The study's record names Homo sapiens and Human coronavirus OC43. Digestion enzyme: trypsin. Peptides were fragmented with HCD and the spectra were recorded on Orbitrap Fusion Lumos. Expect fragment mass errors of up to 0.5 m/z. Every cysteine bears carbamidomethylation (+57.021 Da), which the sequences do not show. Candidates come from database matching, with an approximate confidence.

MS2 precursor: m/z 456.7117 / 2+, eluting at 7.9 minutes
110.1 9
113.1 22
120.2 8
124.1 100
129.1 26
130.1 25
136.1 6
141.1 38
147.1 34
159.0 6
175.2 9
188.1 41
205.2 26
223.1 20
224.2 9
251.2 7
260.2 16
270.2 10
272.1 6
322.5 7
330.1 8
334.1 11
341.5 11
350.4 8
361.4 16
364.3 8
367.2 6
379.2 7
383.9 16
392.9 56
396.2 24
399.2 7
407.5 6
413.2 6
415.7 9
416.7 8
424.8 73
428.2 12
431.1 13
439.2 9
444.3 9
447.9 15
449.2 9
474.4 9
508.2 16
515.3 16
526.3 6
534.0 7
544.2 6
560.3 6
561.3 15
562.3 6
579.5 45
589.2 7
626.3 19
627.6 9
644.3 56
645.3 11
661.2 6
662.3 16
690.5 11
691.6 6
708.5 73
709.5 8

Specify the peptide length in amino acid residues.
Residues: 8.

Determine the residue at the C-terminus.
Lysine (K)

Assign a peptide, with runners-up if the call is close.
GM[+15.9949]EAM[+15.9949]TLK, confident

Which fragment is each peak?
147.1	y1
260.2	y2
361.4	y3
508.2	y4
579.5	y5
708.5	y6
428.2	y7++
205.2	b2
334.1	b3
447.9	p-H2O++
709.5	y6 13C